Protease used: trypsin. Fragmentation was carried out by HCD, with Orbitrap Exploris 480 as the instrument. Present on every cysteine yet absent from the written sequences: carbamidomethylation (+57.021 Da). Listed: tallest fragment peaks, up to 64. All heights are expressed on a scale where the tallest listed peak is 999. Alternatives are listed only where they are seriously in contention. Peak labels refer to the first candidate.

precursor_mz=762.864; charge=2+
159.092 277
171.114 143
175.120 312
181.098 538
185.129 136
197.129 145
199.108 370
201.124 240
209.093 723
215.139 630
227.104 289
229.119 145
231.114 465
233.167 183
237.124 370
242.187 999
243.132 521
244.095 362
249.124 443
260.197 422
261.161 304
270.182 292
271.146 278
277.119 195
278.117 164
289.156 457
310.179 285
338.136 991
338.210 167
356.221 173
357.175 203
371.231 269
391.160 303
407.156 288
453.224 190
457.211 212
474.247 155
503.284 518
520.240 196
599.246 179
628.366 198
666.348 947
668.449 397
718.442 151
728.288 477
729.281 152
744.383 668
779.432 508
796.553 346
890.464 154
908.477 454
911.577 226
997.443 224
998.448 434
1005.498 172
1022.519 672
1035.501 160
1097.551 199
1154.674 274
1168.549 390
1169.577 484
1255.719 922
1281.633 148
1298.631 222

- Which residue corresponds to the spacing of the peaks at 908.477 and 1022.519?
  Measured gap 114.042 versus residue mass 114.043: a match to asparagine (N).

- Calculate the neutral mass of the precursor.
  From (m/z − 1.00728) × 2 we get 1523.713 Da.

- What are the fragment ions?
  * 260.197 = y2
* 503.284 = y4
* 666.348 = y5
* 779.432 = y6
* 908.477 = y7
* 1022.519 = y8
* 1298.631 = y10
* 227.104 = b2
* 242.187 = y2-H2O
* 371.231 = y3-H2O
* 890.464 = y7-H2O
* 1005.498 = y8-NH3
* 209.093 = b2-H2O
* 338.136 = b3-H2O
* 599.246 = b5-H2O
* 728.288 = b6-H2O
* 729.281 = b6-NH3
* 199.108 = a2
* 357.175 = int(NEI)
* 391.160 = int(EFN)
* 407.156 = int(YNE)
* 520.240 = int(NEIY)

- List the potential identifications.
  - EPEFNEIYNEIK - 0.99

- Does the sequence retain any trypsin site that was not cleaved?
  No, none.

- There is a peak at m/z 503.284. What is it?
  Assignment for m/z 503.284: y4, i.e. the last 4 residues (NEIK), charge 1+.

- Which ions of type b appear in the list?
  b2.